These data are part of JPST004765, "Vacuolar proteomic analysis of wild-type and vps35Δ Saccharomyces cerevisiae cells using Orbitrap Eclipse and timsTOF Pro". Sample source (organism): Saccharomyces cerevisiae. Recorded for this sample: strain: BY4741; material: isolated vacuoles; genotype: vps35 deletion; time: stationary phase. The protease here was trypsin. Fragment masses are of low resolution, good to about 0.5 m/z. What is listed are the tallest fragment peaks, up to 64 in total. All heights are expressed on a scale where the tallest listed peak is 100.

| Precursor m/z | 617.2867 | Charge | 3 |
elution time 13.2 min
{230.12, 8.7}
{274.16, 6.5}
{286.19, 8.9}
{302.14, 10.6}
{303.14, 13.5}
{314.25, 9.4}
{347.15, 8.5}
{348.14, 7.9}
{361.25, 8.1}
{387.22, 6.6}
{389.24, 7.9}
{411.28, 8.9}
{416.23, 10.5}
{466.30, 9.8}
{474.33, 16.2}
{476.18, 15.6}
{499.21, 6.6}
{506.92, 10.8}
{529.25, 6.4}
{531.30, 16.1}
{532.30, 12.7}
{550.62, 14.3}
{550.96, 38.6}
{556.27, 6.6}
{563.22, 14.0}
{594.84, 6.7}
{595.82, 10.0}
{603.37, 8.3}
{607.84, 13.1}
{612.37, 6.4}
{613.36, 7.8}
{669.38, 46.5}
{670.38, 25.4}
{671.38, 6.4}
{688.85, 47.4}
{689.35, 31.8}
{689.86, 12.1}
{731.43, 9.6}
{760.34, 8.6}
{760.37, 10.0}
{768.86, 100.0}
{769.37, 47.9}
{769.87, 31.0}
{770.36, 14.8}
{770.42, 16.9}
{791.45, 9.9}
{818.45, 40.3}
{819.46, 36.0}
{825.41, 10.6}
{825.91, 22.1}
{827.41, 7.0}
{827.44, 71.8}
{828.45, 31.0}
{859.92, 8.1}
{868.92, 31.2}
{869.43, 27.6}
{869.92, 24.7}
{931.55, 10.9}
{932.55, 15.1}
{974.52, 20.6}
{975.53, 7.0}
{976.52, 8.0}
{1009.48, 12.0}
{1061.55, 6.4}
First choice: LSIC[+57.0215]GEESFGTGSNHVR [0.99]
PTMs: carbamidomethylation on C4
Molecular formula: C76H120N24O28S
Calculated monoisotopic mass: 1848.8425 Da
Mass error: -2.3 ppm
Matched intensity: 48%
Protein: Phosphoglucomutase 2 (PGM2, P37012)
Order not shown by the fragments: G5-E6, S13-N14, V16-R17
Identified fragments:
mz,ion
274.16,y2
286.19,a3
314.25,b3
411.28,y3
474.33,b4
531.30,b5 or y10^2
550.96,y15^3
595.82,y11^2
612.37,y5
669.38,y6
670.38,y6+i
688.85,y13^2
768.86,y14^2
770.42,y7
825.41,y15^2
827.44,y8
828.45,y8+i
859.92,y16-H2O^2
868.92,y16^2
974.52,y9
975.53,y9+i
1061.55,y10